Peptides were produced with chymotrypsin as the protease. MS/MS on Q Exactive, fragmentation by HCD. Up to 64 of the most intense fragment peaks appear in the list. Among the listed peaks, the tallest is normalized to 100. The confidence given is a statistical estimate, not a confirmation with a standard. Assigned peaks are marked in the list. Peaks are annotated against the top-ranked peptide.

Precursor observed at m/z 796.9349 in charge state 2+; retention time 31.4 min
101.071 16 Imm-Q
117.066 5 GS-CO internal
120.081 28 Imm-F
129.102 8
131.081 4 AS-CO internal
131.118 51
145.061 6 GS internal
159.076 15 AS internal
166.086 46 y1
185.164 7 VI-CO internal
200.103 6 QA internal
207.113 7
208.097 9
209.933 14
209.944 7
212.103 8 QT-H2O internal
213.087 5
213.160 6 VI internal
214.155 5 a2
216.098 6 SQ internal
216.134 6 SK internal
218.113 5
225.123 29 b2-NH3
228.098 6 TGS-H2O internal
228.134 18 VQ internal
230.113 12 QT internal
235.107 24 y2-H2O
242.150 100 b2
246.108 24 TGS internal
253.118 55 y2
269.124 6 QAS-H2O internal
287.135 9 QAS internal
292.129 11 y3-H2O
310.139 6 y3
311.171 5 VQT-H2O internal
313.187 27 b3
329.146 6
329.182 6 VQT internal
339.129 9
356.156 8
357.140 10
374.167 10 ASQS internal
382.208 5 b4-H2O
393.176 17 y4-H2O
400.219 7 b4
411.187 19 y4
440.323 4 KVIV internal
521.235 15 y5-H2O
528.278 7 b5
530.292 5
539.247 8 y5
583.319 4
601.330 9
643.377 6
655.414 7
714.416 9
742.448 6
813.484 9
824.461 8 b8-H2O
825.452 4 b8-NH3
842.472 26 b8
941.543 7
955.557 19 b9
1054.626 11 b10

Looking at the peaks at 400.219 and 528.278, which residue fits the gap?
They sit 128.059 apart, and that matches glutamine (Q) (residue mass 128.059).

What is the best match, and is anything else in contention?
LQASQSKVIVQTGSF, 0.99

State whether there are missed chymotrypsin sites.
No cut occurred after L1, so the count is 1.